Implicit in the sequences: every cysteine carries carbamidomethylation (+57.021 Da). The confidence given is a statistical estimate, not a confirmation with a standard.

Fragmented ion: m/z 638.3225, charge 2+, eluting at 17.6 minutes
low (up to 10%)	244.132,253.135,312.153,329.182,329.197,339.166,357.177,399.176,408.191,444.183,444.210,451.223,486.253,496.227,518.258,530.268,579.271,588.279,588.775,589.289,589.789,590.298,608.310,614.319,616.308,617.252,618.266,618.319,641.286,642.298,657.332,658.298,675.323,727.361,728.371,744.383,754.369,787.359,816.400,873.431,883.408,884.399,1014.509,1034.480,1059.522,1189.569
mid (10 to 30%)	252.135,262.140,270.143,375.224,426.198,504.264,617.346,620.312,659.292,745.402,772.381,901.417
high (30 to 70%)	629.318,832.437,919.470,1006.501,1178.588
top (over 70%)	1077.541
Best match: PTASSSQLEIDK (confidence 99%)
Molecular formula: C53H90N14O22 | Mass error: -3.9 ppm | Bonds covered: 10 of 11 | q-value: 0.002 | Precursor neutral mass: 1274.630 Da
Fragment annotation: 1077.54 (y(10)); 1006.50 (y(9)); 1178.59 (y(11)); 919.47 (y(8)); 629.32 (prec-H2O^2); 832.44 (y(7)); 504.26 (y(4)); 617.35 (y(5)); 252.14 (b(3)-H2O); 901.42 (b(9)); 375.22 (y(3)); 745.40 (y(6)); 772.38 (b(8)); 270.14 (b(3)); 659.29 (b(7)); 262.14 (y(2)); 426.20 (b(5)-H2O); 357.18 (b(4)); 589.79 (y(11)^2); 339.17 (b(4)-H2O); 883.41 (b(9)-H2O); 641.29 (b(7)-H2O); 1014.51 (b(10)); 444.21 (b(5)); 530.27 (y(10)-H2O^2); 744.38 (a(8)); 1059.52 (y(10)-H2O); 728.37 (y(6)-NH3); 244.13 (y(2)-H2O); 884.40 (b(9)-NH3); 873.43 (a(9)); 329.18 (a(4)); 754.37 (b(8)-H2O); 486.25 (y(4)-H2O)

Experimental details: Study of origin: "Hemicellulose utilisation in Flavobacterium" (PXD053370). This one is from Flavobacterium sp. F52. Conditions of this sample: strain: DSM2064 (UW101); material: whole cells; medium: minimal A medium with xyloglucan. The digest was prepared with trypsin. Mass spectrometer: Orbitrap Fusion.